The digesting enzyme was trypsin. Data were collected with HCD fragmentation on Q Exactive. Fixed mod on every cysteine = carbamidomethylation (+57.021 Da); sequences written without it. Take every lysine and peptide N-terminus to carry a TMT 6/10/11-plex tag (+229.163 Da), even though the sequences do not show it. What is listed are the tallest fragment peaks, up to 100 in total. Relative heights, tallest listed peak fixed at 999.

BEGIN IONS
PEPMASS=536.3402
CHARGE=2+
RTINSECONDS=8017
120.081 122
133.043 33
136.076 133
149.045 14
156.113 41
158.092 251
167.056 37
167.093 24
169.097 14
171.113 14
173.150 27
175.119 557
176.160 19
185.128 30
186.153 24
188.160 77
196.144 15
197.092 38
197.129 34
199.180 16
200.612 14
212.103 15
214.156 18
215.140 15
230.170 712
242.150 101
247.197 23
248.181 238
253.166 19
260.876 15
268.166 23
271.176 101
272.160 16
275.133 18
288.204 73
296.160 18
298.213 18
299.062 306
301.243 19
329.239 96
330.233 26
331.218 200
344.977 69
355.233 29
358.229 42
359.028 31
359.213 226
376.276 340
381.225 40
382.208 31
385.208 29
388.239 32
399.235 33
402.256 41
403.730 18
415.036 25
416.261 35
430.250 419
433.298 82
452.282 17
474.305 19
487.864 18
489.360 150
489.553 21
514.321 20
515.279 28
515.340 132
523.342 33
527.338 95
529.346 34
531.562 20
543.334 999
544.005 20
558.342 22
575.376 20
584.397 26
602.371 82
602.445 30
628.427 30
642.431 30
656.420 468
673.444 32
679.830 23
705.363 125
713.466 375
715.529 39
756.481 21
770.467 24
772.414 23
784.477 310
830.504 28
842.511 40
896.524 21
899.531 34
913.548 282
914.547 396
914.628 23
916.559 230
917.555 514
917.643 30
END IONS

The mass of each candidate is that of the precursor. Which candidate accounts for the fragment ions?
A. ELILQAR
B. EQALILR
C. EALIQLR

Which one? C, EALIQLR.

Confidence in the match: 0.99
Ions assigned: 158.092 (y(1)-NH3), 175.119 (y(1)), 185.128 (int(AL)), 214.156 (int(IQ-CO)), 230.170 (whole tag), 242.150 (int(IQ)), 271.176 (y(2)-NH3), 288.204 (y(2)), 298.213 (int(ALI)), 331.218 (a(1)), 355.233 (int(LIQ)), 359.213 (b(1)), 399.235 (y(3)-NH3), 402.256 (a(2)), 416.261 (y(3)), 430.250 (b(2)), 515.340 (a(3)), 527.338 (parent-H2O^2+), 529.346 (y(4)), 543.334 (b(3)), 628.427 (a(4)), 642.431 (y(5)), 656.420 (b(4)), 713.466 (y(6)), 756.481 (a(5)), 784.477 (b(5))